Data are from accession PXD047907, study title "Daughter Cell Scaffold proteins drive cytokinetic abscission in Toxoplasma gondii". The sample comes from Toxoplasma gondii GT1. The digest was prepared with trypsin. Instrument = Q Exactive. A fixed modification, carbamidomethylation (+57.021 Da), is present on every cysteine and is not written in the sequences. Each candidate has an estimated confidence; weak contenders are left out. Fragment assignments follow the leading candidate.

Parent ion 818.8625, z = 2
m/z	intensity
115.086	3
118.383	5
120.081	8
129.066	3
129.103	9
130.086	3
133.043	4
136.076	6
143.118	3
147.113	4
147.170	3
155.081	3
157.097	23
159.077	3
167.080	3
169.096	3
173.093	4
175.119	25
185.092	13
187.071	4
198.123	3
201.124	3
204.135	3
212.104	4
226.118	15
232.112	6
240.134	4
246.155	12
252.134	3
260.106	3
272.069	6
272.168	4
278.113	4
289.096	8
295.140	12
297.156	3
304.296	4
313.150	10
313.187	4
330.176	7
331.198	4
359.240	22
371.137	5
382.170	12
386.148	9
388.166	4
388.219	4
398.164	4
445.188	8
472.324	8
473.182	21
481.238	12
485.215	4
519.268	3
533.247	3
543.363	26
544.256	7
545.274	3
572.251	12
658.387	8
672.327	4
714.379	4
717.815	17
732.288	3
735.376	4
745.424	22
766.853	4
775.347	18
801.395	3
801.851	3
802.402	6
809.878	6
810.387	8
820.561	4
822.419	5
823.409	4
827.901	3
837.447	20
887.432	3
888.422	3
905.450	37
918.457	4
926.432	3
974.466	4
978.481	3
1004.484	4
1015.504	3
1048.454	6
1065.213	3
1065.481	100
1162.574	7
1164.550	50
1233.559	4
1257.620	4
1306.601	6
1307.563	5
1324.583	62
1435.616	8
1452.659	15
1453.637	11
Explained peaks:
175.119	y1 +R
246.155	y2 +A
359.240	y3 +L
472.324	y4 +I
543.363	y5 +A
658.387	y6 +D
745.424	y7 +S
905.450	y8 +C
1065.481	y9 +C
533.247	y9(2+)
1164.550	y10 +V
1324.583	y11 +C
1452.659	y12 +Q
775.347	y13(2+) +P
185.092	b2 +SP
313.150	b3 +Q
473.182	b4 +C
572.251	b5 +V
732.288	b6 +C
887.432	y8-H2O
888.422	y8-NH3
1048.454	y9-NH3
1307.563	y11-NH3
1435.616	y12-NH3
717.815	y12-H2O(2+)
167.080	b2-H2O
295.140	b3-H2O
157.097	a2
445.188	a4
544.256	a5
159.077	DA-CO internal
187.071	DA internal
198.123	PQ-CO internal
226.118	PQ internal
232.112	CV-CO internal
260.106	CV internal
289.096	QC internal
386.148	PQC internal
388.166	QCV internal
485.215	PQCV internal
133.043	immonium C(cam)
Likeliest peptide: SPQCVCCSDAILAR
Chance of being right: 99%
PTMs: only the fixed ones
Calculated monoisotopic mass: 1635.7167 Da
Error: -3.8 ppm
Intensity explained: 68%
Backbone bonds with an ion: 13 of 13
Organism: Toxoplasma gondii
Precursor neutral mass: 1635.710 Da